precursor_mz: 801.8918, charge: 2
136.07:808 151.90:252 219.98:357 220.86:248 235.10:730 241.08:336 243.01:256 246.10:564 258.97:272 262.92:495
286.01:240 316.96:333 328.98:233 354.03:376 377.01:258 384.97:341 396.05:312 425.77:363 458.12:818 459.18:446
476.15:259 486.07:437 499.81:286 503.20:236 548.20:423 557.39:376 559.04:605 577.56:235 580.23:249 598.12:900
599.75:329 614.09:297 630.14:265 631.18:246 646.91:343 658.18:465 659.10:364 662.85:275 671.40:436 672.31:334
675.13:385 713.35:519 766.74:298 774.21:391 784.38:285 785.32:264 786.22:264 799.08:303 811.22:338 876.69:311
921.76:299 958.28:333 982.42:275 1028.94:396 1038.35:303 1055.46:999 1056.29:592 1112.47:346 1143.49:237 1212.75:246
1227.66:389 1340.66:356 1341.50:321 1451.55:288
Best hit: YVNGNPTADGGVPDVK [99%]
Modifications: none; Molecular formula: C69H107N19O25; Calculated monoisotopic mass: 1601.7686 Da; Mass error: +0.3 ppm; Intensity explained: 30%; Cleavages seen: 9 of 15; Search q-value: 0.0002; Protein match: Transcriptional accessory protein (tex, Q0KBQ7); Residues: 151-166; Taxon: Cupriavidus necator; Observed mass: 1601.769 Da
Labelled peaks: y2 at 246.10, y4 at 458.12, y5 at 557.39, y7 at 671.40, y8 at 786.22, y10 at 958.28, y11 at 1055.46, y14 at 1340.66, b2 at 262.92, b3 at 377.01, b5 at 548.20, a2 at 235.10, y6 or y13^2+ at 614.09, y11 13C at 1056.29, y14 13C at 1341.50

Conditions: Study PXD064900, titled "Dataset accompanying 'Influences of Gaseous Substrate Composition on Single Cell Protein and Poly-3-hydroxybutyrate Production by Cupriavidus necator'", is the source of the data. Sampled organism(s): Cupriavidus necator H16. Cupriavidus necator was grown in bioreactors on different H2:CO2 gas ratios (1:1, 3:1, 8:1) to study single cell protein and PHB production. Cell pellets were sampled on days 0, 1 and 7 for label-free proteomics to compare protein expression across gas ratios and time. Recorded for this sample: strain: H16 (ATCC 17699); material: cell pellet; medium: defined minimal medium DSM 55 modified. Proteolysis was carried out with trypsin. Instrument for these spectra: Orbitrap Fusion Lumos. Low-resolution MS/MS; allow 0.5 m/z on fragment masses.